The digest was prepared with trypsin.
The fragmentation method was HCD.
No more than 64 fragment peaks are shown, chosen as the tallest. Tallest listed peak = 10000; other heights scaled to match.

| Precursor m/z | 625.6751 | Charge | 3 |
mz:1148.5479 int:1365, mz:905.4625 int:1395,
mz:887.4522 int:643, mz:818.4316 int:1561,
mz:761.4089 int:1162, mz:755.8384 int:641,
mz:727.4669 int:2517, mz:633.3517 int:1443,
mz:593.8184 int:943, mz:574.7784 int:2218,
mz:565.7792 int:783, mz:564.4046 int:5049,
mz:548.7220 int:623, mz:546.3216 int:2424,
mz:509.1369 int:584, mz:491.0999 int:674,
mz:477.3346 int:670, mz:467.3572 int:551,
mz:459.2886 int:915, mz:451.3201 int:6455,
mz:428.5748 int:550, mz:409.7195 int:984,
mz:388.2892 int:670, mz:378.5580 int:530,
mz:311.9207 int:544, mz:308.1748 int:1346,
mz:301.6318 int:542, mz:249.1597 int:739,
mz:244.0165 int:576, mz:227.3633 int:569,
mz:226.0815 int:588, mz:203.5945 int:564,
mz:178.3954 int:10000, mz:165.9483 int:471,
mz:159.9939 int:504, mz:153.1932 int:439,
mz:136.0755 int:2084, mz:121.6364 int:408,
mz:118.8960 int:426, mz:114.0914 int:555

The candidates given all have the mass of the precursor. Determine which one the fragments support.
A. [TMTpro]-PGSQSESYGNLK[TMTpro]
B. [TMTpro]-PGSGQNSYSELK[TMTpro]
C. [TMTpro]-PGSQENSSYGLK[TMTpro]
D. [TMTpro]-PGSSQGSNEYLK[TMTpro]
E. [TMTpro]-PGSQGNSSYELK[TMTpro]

Option D. The b and y ions that match come to 5 for A, 4 for B, 4 for C, 10 for D and 4 for E.

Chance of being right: 99%
Fragment ions:
136.0755 imm. Y
451.3201 y1+
459.2886 b2+
546.3216 b3+
564.4046 y2+
633.3517 b4+
727.4669 y3+
761.4089 b5+
818.4316 b6+
887.4522 b7-H2O+
905.4625 b7+
1148.5479 b9+